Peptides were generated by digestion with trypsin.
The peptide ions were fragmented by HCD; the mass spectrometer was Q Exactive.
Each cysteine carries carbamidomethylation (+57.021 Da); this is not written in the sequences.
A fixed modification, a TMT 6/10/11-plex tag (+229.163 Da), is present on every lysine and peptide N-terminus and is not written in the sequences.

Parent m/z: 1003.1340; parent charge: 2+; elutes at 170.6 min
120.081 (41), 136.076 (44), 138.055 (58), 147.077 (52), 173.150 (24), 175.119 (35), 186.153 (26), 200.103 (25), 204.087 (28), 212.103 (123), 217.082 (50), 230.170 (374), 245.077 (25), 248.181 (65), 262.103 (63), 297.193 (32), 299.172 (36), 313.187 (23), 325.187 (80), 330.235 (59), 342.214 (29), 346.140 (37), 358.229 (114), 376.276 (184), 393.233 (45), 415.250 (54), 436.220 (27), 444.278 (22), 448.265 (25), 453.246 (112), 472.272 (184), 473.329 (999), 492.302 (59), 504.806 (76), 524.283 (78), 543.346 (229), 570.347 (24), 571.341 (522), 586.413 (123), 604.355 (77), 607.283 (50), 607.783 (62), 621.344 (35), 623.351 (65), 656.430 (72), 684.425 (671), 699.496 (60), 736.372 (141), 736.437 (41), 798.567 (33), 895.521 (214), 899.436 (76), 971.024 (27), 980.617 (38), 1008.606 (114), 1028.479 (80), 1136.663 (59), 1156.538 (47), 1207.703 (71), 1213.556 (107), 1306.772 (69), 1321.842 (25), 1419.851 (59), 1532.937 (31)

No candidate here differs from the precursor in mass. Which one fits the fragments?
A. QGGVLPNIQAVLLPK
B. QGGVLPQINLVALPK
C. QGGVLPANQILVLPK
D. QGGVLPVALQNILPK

Candidate A. b and y ions matched: 18 for A, 12 for B, 13 for C and 13 for D.

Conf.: 99%
Labelled peaks: 200.103 [internal-QA] | 212.103 [internal-PN] | 230.170 [whole tag] | 299.172 [internal-QAV] | 313.187 [internal-IQA] | 325.187 [internal-LPN] | 330.235 [a1] | 358.229 [b1] | 376.276 [y1] | 415.250 [b2] | 444.278 [a3] | 453.246 [internal-PNIQ] | 472.272 [b3] | 473.329 [y2] | 524.283 [internal-PNIQA] | 543.346 [a4] | 571.341 [b4] | 586.413 [y3] | 623.351 [internal-PNIQAV] | 656.430 [a5] | 684.425 [b5] | 699.496 [y4] | 798.567 [y5] | 895.521 [b7] | 980.617 [a8] | 1008.606 [b8] | 1136.663 [b9] | 1207.703 [b10] | 1306.772 [b11] | 1321.842 [y10] | 1419.851 [b12] | 1532.937 [b13]